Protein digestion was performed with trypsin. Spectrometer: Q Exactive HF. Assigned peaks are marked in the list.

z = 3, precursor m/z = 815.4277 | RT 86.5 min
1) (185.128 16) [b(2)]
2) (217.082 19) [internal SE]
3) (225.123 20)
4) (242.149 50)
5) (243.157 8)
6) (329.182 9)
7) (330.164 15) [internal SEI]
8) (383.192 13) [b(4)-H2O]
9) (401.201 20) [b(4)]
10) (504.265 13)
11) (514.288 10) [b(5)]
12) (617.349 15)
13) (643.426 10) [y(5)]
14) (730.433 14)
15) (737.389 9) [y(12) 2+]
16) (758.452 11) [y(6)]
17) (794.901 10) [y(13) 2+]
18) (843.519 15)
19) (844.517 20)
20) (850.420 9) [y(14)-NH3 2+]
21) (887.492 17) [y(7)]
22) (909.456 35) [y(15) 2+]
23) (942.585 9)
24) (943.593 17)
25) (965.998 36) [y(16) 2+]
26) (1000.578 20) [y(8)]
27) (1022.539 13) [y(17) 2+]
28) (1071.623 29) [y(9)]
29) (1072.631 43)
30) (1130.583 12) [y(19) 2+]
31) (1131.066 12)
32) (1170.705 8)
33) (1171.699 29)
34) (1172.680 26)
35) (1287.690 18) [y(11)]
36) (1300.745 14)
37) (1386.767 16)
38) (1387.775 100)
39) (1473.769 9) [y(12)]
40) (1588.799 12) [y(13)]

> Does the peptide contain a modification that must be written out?
Nope.

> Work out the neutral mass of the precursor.
2443.261 Da, where the mass equals 3 times (m/z − 1.00728).

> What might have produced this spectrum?
LASEILTQDWDTALEDINKLR [very strong]
Likely co-fragmented peptide: LQSEVEVLIIDLEK, 2+, precursor 814.46. Ions: b(2) 242.15, b(3) 329.18, y(4) 504.27, y(5) 617.35, y(6) 730.43, y(7) 843.52, y(8) 942.59, y(10) 1170.71, y(12) 1386.77